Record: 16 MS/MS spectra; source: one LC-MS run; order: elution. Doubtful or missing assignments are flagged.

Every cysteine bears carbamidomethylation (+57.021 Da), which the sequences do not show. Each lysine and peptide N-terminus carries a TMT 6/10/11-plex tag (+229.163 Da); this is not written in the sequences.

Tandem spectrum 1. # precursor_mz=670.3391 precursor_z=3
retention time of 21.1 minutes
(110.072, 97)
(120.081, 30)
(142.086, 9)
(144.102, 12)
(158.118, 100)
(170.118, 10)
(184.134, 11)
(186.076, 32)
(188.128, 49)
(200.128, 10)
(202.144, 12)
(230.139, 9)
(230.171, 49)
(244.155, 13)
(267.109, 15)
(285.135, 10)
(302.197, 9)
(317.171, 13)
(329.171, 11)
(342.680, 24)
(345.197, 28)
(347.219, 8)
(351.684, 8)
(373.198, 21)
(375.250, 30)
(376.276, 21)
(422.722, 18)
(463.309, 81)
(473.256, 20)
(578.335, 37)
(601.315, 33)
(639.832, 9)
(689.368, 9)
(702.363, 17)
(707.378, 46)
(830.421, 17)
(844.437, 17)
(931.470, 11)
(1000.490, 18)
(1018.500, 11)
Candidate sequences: {"DQQTQTSFHEDSK": "99%"}
Matched peaks: 110.072 [imm H], 120.081 [imm F], 230.171 [tag ion], 267.109 [internal-HE], 285.135 [internal-FH], 345.197 [b1], 376.276 [y1], 422.722 [y5++], 463.309 [y2], 473.256 [b2], 578.335 [y3], 601.315 [b3], 689.368 [y4-H2O], 702.363 [b4], 707.378 [y4], 830.421 [b5], 844.437 [y5], 931.470 [b6], 1000.490 [b7-H2O], 1018.500 [b7]

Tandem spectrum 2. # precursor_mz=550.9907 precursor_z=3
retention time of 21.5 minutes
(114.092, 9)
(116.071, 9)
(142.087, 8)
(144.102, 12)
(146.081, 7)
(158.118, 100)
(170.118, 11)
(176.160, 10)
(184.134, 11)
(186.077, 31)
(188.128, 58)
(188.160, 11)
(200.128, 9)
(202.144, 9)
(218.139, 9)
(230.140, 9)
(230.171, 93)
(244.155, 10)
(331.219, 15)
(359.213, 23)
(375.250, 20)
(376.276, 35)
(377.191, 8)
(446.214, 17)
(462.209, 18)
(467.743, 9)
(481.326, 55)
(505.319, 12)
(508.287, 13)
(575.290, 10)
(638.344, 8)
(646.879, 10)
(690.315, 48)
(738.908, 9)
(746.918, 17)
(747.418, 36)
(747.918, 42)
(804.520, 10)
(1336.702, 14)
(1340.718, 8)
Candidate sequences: {"ESEDVKEK": "99%"}
Matched peaks: 230.171 [tag ion], 244.155 [y2-H2O++], 331.219 [a1], 359.213 [b1], 376.276 [y1], 481.326 [y4++], 505.319 [y2], 575.290 [b3], 638.344 [b7++], 646.879 [y7++], 690.315 [b4]

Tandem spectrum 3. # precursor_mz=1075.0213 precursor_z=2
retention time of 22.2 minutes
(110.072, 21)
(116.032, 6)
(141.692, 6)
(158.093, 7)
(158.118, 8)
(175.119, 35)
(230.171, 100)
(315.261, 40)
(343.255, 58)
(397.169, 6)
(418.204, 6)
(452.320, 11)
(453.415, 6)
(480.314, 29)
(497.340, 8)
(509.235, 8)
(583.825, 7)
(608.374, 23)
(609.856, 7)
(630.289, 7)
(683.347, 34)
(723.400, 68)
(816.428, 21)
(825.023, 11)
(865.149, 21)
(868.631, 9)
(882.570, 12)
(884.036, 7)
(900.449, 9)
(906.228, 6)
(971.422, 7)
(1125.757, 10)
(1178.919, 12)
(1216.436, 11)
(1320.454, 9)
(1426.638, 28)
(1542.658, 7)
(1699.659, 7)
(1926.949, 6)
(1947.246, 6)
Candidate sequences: {"LHQDPTQECQPPAAGDR": "99%"}
Matched peaks: 110.072 [imm H], 158.093 [y1-NH3], 175.119 [y1], 230.171 [tag ion], 315.261 [a1], 343.255 [b1], 418.204 [y4], 452.320 [a2], 480.314 [b2], 509.235 [internal-PPAAGD], 608.374 [b3], 683.347 [y7], 723.400 [b4], 1426.638 [y13]

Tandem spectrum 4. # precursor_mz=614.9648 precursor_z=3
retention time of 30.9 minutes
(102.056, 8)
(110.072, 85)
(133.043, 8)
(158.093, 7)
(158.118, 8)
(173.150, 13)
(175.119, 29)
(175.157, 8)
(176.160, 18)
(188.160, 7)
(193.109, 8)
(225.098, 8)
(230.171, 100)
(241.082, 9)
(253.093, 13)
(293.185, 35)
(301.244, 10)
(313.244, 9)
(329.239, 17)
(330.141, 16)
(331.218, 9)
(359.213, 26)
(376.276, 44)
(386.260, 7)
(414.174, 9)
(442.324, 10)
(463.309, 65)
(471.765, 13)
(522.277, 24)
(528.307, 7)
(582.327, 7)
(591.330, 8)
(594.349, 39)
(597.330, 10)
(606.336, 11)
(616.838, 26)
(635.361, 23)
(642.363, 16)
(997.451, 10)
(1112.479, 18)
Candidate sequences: {"EYLCSDDHMSK": "99%"}
Matched peaks: 102.056 [imm E], 110.072 [imm H], 133.043 [imm C(cam)], 225.098 [internal-DH-CO], 230.171 [tag ion], 253.093 [internal-DH], 331.218 [a1], 359.213 [b1], 376.276 [y1], 463.309 [y2], 522.277 [b2], 594.349 [y3], 635.361 [b3], 997.451 [b6], 1112.479 [b7]

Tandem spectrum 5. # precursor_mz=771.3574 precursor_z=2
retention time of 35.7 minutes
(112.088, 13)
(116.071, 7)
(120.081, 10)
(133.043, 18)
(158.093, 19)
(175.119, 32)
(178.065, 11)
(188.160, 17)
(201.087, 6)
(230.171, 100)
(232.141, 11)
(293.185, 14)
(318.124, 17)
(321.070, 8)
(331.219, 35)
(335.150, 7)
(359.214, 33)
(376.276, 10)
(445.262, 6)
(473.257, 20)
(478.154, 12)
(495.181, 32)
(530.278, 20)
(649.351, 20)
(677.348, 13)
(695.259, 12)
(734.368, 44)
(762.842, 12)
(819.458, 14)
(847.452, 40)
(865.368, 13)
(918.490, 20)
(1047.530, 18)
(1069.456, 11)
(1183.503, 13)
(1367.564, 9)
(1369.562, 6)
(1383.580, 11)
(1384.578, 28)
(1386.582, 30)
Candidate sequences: {"ENGFGLAECCR": "99%"}
Matched peaks: 112.088 [imm R-NH3], 120.081 [imm F], 133.043 [imm C(cam)], 158.093 [y1-NH3], 175.119 [y1], 201.087 [internal-AE], 230.171 [tag ion], 318.124 [y2-NH3], 321.070 [internal-CC], 331.219 [a1], 335.150 [y2], 359.214 [b1], 445.262 [a2], 473.257 [b2], 478.154 [y3-NH3], 495.181 [y3], 530.278 [b3], 649.351 [a4], 677.348 [b4], 695.259 [y5], 734.368 [b5], 762.842 [p-NH3++], 819.458 [a6], 847.452 [b6], 865.368 [y7], 918.490 [b7], 1047.530 [b8], 1069.456 [y9], 1183.503 [y10]

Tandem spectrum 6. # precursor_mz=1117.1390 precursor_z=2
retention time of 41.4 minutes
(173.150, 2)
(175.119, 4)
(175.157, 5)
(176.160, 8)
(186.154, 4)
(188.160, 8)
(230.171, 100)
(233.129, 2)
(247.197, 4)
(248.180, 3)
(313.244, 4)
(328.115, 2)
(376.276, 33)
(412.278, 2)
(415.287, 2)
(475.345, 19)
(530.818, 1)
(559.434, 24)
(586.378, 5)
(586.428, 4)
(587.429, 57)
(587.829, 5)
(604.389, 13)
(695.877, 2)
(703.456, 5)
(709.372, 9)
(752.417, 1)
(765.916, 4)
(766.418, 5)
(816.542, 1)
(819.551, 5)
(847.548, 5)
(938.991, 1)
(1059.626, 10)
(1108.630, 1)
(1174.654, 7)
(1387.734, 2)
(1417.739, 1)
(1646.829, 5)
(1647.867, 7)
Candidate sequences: {"KPYPDDENLVEVK": "99%"}
Matched peaks: 230.171 [tag ion], 328.115 [internal-PDD], 376.276 [y1], 475.345 [y2], 559.434 [a1], 586.378 [y3-H2O], 587.429 [b1], 587.829 [b6++], 604.389 [y3], 703.456 [y4], 709.372 [b8++], 765.916 [b9++], 766.418 [b9++ isotope], 816.542 [y5], 819.551 [a3], 847.548 [b3], 1059.626 [b5], 1108.630 [p-NH3++], 1174.654 [b6], 1417.739 [b8]

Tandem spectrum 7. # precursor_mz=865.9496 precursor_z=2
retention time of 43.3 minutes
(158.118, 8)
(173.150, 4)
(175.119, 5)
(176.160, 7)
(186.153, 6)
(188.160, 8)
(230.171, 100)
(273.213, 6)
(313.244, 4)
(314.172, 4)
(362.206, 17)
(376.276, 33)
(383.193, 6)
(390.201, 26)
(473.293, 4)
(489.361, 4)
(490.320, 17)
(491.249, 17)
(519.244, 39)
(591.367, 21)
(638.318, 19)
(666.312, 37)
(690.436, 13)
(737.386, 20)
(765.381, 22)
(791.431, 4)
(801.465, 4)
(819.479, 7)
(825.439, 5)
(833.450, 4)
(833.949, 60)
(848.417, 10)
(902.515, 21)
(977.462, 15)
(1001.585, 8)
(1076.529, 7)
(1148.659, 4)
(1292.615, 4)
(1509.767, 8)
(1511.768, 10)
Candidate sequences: {"CEFVM[+15.9949]EVTNK": "99%"}
Matched peaks: 230.171 [tag ion], 362.206 [a1], 376.276 [y1], 390.201 [b1], 473.293 [y2-NH3], 490.320 [y2], 491.249 [a2], 519.244 [b2], 591.367 [y3], 638.318 [a3], 666.312 [b3], 690.436 [y4], 737.386 [a4], 765.381 [b4], 801.465 [y5-H2O], 819.479 [y5], 833.949 [p-CH4SO++], 848.417 [b5-CH4SO], 902.515 [y6-CH4SO], 977.462 [b6-CH4SO], 1001.585 [y7-CH4SO], 1076.529 [b7-CH4SO], 1148.659 [y8-CH4SO]

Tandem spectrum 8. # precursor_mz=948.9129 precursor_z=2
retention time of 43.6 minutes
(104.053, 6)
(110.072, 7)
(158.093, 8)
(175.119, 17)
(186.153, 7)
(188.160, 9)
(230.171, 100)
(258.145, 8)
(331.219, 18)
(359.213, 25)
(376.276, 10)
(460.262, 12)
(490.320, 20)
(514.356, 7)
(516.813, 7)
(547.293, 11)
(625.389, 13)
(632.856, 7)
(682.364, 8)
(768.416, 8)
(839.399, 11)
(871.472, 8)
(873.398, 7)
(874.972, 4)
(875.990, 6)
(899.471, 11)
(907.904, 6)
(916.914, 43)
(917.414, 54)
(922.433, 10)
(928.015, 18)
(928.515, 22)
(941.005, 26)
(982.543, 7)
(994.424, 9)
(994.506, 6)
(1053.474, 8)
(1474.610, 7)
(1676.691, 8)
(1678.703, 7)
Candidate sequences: {"ETSYEMM[+15.9949]MQCVSR": "30%", "ETSYEM[+15.9949]MMQCVSR": "30%", "ETSYEMMM[+15.9949]QCVSR": "25%"}
The peaks do not settle the modification site.
Matched peaks (first sequence): 104.053 [imm M], 158.093 [y1-NH3], 175.119 [y1], 230.171 [tag ion], 331.219 [a1], 359.213 [b1], 460.262 [b2], 547.293 [b3], 839.399 [b5], 916.914 [p-CH4SO++], 917.414 [p-CH4SO++ isotope], 994.424 [y8-CH4SO], 1053.474 [b7-CH4SO], 1474.610 [y12-CH4SO]

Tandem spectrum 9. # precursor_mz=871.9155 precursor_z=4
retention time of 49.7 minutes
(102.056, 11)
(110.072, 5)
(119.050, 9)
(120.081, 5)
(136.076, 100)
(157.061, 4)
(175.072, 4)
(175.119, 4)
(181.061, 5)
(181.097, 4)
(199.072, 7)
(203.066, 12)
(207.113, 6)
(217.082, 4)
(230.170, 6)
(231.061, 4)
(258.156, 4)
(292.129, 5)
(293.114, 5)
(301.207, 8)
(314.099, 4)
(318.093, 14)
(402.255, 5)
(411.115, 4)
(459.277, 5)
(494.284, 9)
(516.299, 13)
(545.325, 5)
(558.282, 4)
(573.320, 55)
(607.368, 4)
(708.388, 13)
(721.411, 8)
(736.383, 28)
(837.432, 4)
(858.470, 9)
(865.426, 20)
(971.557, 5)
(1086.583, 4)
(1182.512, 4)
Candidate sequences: {"ATGGGYESDDAYQNSELSFLDIHNIHVM[+15.9949]R": "90%"}
Matched peaks: 102.056 [imm E], 110.072 [imm H], 120.081 [imm F], 136.076 [imm Y], 175.072 [internal-SD-CO], 175.119 [y1], 199.072 [internal-ES-H2O], 203.066 [internal-SD], 217.082 [internal-ES], 230.170 [tag ion], 231.061 [internal-DD], 258.156 [y2-CH4SO], 292.129 [internal-YQ], 293.114 [internal-YE], 301.207 [b1], 318.093 [internal-SDD], 402.255 [b2], 459.277 [b3], 494.284 [y4-CH4SO], 516.299 [b4], 545.325 [a5], 558.282 [y4], 573.320 [b5], 607.368 [y5-CH4SO], 708.388 [a6], 721.411 [y6-CH4SO], 736.383 [b6], 837.432 [a7], 858.470 [y7-CH4SO], 865.426 [b7], 971.557 [y8-CH4SO], 1086.583 [y9-CH4SO], 1182.512 [b10]

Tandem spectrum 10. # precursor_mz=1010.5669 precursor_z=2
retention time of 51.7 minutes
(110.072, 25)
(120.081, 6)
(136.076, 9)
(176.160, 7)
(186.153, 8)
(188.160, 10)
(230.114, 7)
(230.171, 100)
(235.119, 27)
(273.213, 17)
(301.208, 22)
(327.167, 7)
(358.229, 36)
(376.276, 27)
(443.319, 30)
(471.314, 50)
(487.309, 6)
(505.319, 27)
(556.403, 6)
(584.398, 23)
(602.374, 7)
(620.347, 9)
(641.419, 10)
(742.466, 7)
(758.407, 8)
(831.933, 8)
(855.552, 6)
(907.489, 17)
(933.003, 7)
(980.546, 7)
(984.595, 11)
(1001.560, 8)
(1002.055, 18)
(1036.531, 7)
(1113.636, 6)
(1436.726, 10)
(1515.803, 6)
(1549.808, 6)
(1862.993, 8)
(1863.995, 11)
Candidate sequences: {"AGLLGTLEEMRDEK": "99%"}
Matched peaks: 230.171 [tag ion], 273.213 [a1], 301.208 [b1], 358.229 [b2], 376.276 [y1], 443.319 [a3], 471.314 [b3], 487.309 [y2-H2O], 505.319 [y2], 556.403 [a4], 584.398 [b4], 620.347 [y3], 641.419 [b5], 742.466 [b6], 758.407 [b12++], 855.552 [b7], 907.489 [y5], 984.595 [b8], 1001.560 [p-H2O++], 1002.055 [p-NH3++], 1036.531 [y6], 1113.636 [b9], 1436.726 [y10], 1515.803 [b12], 1549.808 [y11]

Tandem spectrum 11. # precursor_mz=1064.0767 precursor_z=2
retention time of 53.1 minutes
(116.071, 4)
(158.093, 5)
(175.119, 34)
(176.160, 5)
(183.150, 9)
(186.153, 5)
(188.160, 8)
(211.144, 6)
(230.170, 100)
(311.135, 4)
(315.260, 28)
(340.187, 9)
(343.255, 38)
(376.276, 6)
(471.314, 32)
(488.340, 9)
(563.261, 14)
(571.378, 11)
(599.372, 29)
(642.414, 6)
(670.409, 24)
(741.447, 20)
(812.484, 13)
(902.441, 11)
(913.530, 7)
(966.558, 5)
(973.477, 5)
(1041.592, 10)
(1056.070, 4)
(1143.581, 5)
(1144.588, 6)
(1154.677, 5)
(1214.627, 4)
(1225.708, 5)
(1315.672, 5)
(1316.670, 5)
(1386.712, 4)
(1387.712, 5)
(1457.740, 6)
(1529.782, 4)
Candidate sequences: {"IQQAAATAGLAPIELCDR": "99%"}
Matched peaks: 158.093 [y1-NH3], 175.119 [y1], 183.150 [internal-PI-CO], 211.144 [internal-PI], 230.170 [tag ion], 315.260 [a1], 340.187 [internal-PIE], 343.255 [b1], 471.314 [b2], 563.261 [y4], 571.378 [a3], 599.372 [b3], 642.414 [a4], 670.409 [b4], 741.447 [b5], 812.484 [b6], 902.441 [y7], 913.530 [b7], 966.558 [b8-H2O], 973.477 [y8], 1041.592 [b9], 1143.581 [y10], 1144.588 [y10 isotope], 1154.677 [b10], 1214.627 [y11], 1225.708 [b11], 1315.672 [y12], 1316.670 [y12 isotope], 1386.712 [y13], 1387.712 [y13 isotope], 1457.740 [y14]

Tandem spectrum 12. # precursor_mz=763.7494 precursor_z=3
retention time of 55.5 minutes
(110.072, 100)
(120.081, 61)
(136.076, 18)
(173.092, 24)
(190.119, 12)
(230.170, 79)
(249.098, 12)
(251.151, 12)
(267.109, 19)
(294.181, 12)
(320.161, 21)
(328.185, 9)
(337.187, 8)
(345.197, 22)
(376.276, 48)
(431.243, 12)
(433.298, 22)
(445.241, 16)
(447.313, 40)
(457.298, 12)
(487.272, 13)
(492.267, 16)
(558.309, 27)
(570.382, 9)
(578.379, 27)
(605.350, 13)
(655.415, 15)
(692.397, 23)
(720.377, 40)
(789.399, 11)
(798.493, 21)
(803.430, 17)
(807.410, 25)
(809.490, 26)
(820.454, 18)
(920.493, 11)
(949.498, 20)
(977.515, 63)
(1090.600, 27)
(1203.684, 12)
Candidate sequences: {"DFIDSLGLLHEQNMAK": "99%"}
Matched peaks: 110.072 [imm H], 120.081 [imm F], 230.170 [tag ion], 249.098 [internal-HE-H2O], 251.151 [internal-LH], 267.109 [internal-HE], 345.197 [b1], 376.276 [y1], 447.313 [y2], 492.267 [b2], 605.350 [b3], 692.397 [y4], 720.377 [b4], 789.399 [b5-H2O], 803.430 [y5-NH3], 807.410 [b5], 820.454 [y5], 920.493 [b6], 949.498 [y6], 977.515 [b7], 1090.600 [b8], 1203.684 [b9]

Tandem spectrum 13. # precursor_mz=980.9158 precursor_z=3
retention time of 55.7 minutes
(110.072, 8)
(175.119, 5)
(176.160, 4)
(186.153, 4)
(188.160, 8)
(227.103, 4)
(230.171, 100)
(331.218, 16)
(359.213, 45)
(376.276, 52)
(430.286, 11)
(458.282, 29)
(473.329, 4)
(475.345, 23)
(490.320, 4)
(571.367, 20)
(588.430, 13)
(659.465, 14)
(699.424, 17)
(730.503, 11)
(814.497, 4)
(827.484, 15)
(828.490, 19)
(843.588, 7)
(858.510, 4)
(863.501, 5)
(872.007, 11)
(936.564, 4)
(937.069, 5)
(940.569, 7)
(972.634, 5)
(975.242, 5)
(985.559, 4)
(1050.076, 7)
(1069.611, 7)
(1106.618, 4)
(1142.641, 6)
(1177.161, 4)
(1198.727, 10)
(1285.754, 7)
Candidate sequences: {"EVLQQLETQKSPEELAALVK": "99%"}
Matched peaks: 227.103 [internal-PE], 230.171 [tag ion], 331.218 [a1], 359.213 [b1], 376.276 [y1], 430.286 [a2], 458.282 [b2], 475.345 [y2], 571.367 [b3], 588.430 [y3], 659.465 [y4], 699.424 [b4], 730.503 [y5], 827.484 [b5], 828.490 [b10++], 843.588 [y6], 863.501 [b11-NH3++], 872.007 [b11++], 936.564 [y13++], 937.069 [y13++ isotope], 940.569 [b6], 972.634 [y7], 975.242 [p-NH3+++], 1069.611 [b7], 1177.161 [b17++], 1198.727 [y9], 1285.754 [y10]

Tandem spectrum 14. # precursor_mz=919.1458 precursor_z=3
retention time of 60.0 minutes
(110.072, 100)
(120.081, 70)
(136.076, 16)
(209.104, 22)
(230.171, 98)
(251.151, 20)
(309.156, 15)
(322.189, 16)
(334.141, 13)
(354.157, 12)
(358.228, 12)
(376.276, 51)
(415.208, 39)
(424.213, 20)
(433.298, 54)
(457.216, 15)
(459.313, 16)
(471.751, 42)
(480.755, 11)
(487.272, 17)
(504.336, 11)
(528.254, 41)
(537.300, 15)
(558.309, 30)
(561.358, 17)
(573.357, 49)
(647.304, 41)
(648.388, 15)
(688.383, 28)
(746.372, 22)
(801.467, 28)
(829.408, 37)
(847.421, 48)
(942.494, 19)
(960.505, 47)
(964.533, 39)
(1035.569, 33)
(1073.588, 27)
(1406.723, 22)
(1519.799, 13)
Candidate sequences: {"AGCEVTILFADLHAYLDNM[+15.9949]K": "90%"}
Matched peaks: 110.072 [imm H], 120.081 [imm F], 136.076 [imm Y], 209.104 [internal-HA], 230.171 [tag ion], 251.151 [internal-LH], 322.189 [internal-LHA], 334.141 [internal-FAD], 358.228 [b2], 376.276 [y1], 459.313 [y2-CH4SO], 573.357 [y3-CH4SO], 647.304 [b4], 688.383 [y4-CH4SO], 746.372 [b5], 801.467 [y5-CH4SO], 829.408 [b6-H2O], 847.421 [b6], 942.494 [b7-H2O], 960.505 [b7], 964.533 [y6-CH4SO], 1035.569 [y7-CH4SO], 1073.588 [b8], 1406.723 [b11], 1519.799 [b12]

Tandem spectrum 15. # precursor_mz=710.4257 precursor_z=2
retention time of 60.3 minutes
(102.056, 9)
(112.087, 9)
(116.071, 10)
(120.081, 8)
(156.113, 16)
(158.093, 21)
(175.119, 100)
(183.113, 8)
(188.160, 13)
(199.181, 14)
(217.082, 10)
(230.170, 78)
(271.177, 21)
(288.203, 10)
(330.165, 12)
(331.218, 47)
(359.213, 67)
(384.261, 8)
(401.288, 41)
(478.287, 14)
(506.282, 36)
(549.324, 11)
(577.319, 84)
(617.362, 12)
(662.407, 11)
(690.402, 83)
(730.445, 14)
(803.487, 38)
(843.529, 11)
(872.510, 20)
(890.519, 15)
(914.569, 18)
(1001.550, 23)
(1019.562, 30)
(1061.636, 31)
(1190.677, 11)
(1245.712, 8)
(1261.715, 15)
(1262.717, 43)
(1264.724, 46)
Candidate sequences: {"EFAILSELLR": "99%"}
Matched peaks: 102.056 [imm E], 112.087 [imm R-NH3], 120.081 [imm F], 158.093 [y1-NH3], 175.119 [y1], 217.082 [internal-SE], 230.170 [tag ion], 271.177 [y2-NH3], 288.203 [y2], 330.165 [internal-LSE], 331.218 [a1], 359.213 [b1], 384.261 [y3-NH3], 401.288 [y3], 478.287 [a2], 506.282 [b2], 549.324 [a3], 577.319 [b3], 617.362 [y5], 662.407 [a4], 690.402 [b4], 730.445 [y6], 803.487 [b5], 843.529 [y7], 872.510 [b6-H2O], 890.519 [b6], 914.569 [y8], 1001.550 [b7-H2O], 1019.562 [b7], 1061.636 [y9]

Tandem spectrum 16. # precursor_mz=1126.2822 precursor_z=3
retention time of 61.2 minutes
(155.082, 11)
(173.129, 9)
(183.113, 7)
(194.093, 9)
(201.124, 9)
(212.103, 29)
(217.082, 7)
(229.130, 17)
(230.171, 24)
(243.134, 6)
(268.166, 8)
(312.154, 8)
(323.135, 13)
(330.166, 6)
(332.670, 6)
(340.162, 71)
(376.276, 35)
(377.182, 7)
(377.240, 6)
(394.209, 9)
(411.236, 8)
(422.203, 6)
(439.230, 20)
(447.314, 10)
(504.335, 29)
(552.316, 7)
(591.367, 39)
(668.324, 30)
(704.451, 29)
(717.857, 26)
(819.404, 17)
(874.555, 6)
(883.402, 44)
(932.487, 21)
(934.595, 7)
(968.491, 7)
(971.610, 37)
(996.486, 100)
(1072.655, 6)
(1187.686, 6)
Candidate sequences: {"FM[+15.9949]CAQLPNQVLESISIIDTPGILSGAK": "90%"}
Matched peaks: 155.082 [internal-PG], 173.129 [internal-SI-CO], 183.113 [internal-SI-H2O], 201.124 [internal-SI], 212.103 [internal-PN], 217.082 [internal-ES], 230.171 [tag ion], 243.134 [internal-LE], 268.166 [internal-PGI], 312.154 [internal-LES-H2O], 330.166 [internal-LES], 340.162 [internal-PNQ], 376.276 [y1], 377.240 [b1], 439.230 [internal-PNQV], 447.314 [y2], 504.335 [y3], 552.316 [internal-PNQVL], 591.367 [y4], 704.451 [y5], 819.404 [b5-CH4SO], 874.555 [y7], 883.402 [b5], 932.487 [b6-CH4SO], 968.491 [a6], 971.610 [y8], 996.486 [b6], 1072.655 [y9], 1187.686 [y10]

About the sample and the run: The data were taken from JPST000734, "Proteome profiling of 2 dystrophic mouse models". organism=Mus musculus. Conditions of this sample: strain: C57BL/6 background; material: tibialis anterior muscle; health: mixed: healthy and Duchenne muscular dystrophy models; time: 16 weeks of age; multiplexed genotypes: wild type, mdx, mdx52 (3 mice each); fraction: IEF fraction 45. The peptides come from proteins digested with trypsin. MS instrument: Q Exactive | fragmentation: HCD.